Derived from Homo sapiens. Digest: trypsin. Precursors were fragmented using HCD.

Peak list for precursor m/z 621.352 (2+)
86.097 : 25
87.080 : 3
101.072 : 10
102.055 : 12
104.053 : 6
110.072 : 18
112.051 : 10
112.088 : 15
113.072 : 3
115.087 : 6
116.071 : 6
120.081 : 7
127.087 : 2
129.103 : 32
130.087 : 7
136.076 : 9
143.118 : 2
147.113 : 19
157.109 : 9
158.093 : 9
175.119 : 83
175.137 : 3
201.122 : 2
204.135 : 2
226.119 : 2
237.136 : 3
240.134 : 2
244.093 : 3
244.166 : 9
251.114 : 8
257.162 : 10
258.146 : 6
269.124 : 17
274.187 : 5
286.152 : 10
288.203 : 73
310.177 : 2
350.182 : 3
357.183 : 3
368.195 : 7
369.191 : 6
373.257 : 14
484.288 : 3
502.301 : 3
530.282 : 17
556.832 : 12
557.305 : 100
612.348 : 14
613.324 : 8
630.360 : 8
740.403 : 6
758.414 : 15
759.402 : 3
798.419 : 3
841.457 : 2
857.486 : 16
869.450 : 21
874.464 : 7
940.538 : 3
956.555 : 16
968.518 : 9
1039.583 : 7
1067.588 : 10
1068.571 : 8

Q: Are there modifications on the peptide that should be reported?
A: No.

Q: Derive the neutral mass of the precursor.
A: Multiplying (m/z − 1.00728) by 2 gives a neutral mass of 1240.689 Da.

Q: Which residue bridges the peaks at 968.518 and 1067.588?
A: The gap amounts to 99.070; the matching residue is valine (V) at residue mass 99.068.

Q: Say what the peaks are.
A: imm(Q) 101.072 | a1 102.055 | imm(R-NH3) 112.088 | y1-H2O 157.109 | y1-NH3 158.093 | y1 175.119 | y2-NH3 257.162 | b2-NH3 269.124 | y2 274.187 | b2 286.152 | b3-NH3 368.195 | y3 373.257 | b4 484.288 | y4 502.301 | y9^2 556.832 | b5 612.348 | y5 630.360 | b6 740.403 | y6 758.414 | a7 841.457 | y7 857.486 | b7 869.450 | y8 956.555 | b8 968.518 | b9 1067.588

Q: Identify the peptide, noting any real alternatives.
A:
1) ERVVQQEVVR | almost certain

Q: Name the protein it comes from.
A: Periplakin (PPL, O60437), residues 1348 to 1357.